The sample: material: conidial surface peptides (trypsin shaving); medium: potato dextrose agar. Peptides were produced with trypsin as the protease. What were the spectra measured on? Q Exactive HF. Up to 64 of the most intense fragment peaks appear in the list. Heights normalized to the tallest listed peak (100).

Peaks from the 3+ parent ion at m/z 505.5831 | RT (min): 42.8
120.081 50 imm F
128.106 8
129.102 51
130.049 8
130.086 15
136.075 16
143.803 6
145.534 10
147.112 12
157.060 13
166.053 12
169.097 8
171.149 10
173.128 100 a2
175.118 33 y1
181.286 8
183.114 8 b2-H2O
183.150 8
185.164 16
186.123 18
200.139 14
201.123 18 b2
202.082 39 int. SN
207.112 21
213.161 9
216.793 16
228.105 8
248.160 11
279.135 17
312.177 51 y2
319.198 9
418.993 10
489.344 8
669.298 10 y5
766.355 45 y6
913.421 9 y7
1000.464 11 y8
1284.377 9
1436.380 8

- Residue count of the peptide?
  Length: 13 residues.

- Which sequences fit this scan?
  SLSNISFPNQDHR (confidence 0.99)